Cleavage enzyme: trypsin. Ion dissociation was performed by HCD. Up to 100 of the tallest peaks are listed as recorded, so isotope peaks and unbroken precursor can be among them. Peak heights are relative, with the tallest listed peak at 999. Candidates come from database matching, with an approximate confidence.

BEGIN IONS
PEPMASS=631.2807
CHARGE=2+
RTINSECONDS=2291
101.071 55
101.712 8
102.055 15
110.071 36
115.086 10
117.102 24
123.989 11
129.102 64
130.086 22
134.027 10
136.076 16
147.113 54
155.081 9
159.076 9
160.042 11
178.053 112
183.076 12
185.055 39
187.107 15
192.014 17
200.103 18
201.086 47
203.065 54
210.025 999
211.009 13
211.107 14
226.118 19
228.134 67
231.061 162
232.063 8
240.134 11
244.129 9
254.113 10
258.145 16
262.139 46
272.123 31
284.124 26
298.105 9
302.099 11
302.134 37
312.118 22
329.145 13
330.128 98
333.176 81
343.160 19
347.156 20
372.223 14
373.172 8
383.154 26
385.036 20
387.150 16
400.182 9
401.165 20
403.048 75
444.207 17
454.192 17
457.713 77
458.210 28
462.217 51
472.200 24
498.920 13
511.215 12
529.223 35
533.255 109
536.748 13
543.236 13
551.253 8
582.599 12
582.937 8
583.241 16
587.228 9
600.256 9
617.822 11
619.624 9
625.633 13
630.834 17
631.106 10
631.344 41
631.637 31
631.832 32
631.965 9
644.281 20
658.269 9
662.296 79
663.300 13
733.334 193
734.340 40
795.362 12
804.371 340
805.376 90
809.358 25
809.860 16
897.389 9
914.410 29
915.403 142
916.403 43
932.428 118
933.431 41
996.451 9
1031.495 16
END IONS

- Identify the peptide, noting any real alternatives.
  DDVQAAEAEAN(deam)K
P(correct): 99%

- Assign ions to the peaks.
  101.071 -> immonium Q, 102.055 -> immonium E, 129.102 -> y1-H2O, 130.086 -> y1-NH3, 147.113 -> y1, 183.076 -> int(AE-H2O), 200.103 -> int(QA), 201.086 -> int(AE), 203.065 -> a2, 228.134 -> int(VQ), 231.061 -> b2, 232.063 -> b2 iso1, 244.129 -> y2-H2O, 254.113 -> int(AAE-H2O), 262.139 -> y2, 272.123 -> int(AAE), 302.134 -> a3, 312.118 -> b3-H2O, 330.128 -> b3, 333.176 -> y3, 343.160 -> int(DVQ), 387.150 -> int(AEAN(deam)), 400.182 -> int(QAAE), 401.165 -> int(AEAE), 444.207 -> y4-H2O, 457.713 -> y9-H2O 2+, 462.217 -> y4, 511.215 -> b5-H2O, 529.223 -> b5, 533.255 -> y5, 600.256 -> b6, 644.281 -> y6-H2O, 662.296 -> y6, 663.300 -> y6 iso1, 733.334 -> y7, 734.340 -> y7 iso1, 804.371 -> y8, 805.376 -> y8 iso1, 914.410 -> y9-H2O, 915.403 -> y9-NH3, 916.403 -> y9-NH3 iso1, 932.428 -> y9, 933.431 -> y9 iso1, 1031.495 -> y10

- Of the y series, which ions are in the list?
  y1, y2, y3, y4, y5, y6, y7, y8, y9 and y10.